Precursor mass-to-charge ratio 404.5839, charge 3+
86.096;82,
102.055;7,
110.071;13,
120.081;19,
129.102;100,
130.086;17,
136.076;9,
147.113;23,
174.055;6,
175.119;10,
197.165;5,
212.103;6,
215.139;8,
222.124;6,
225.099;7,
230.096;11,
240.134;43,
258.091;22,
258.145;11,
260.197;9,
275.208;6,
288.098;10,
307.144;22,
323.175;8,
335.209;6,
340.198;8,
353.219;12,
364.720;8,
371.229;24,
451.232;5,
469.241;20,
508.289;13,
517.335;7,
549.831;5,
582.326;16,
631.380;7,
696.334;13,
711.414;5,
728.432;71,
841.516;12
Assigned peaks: 147.113: y1, 260.197: y2, 517.335: y4, 631.380: y5, 728.432: y6, 364.720: y6++, 841.516: y7, 549.831: y9++, 371.229: b3, 129.102: y1-H2O, 130.086: y1-NH3, 353.219: b3-H2O, 215.139: a2, 212.103: int. PN, 240.134: int. EK-H2O, 258.145: int. EK, 340.198: int. PNK, 469.241: int. PNKQ(+0.98), 582.326: int. PNKQ(+0.98)I, 86.096: imm(L/I), 102.055: imm(E)
Top candidate: IEKIPNKQ(+0.98)IK
Confidence: likely
Lower-ranked matches: IEKIPN(+0.98)KQIK (long shot)

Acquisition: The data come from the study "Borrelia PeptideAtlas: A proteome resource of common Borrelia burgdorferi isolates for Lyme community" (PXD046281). The origin of the sample is Borreliella burgdorferi.